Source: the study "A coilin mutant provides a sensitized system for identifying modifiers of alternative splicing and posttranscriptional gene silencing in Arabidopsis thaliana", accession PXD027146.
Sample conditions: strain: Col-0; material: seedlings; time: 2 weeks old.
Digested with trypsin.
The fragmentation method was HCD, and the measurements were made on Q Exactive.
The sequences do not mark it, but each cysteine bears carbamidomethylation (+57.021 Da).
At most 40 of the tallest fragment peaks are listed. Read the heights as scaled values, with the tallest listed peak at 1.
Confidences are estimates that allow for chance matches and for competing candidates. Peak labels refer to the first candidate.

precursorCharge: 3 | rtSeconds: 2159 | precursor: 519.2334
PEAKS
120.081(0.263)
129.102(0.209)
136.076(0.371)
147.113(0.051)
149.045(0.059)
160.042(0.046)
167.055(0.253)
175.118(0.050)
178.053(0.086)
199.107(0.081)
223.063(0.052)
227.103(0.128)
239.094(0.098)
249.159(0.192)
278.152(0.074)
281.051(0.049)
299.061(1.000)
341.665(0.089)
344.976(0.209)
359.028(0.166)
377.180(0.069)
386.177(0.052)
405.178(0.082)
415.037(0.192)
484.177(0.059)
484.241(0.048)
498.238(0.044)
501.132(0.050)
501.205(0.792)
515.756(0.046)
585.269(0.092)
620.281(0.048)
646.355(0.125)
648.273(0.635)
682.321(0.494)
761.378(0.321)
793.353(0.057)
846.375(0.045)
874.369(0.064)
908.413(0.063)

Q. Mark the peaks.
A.
m/z 120.08: F immonium
m/z 129.10: y1-H2O+
m/z 136.08: Y immonium
m/z 147.11: y1+
m/z 199.11: internal PE-CO
m/z 227.10: internal PE
m/z 278.15: y2+
m/z 341.67: y6++
m/z 386.18: b3+
m/z 405.18: internal PSGY
m/z 484.18: b4-NH3+
m/z 498.24: y4+
m/z 501.21: b4+
m/z 585.27: y5+
m/z 620.28: a5+
m/z 648.27: b5+
m/z 682.32: y6+
m/z 793.35: y7-H2O+
m/z 846.38: a7+
m/z 874.37: b7+
m/z 908.41: y8+

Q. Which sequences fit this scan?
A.
- RNDDFPEPSGYMK (near certain, 99%)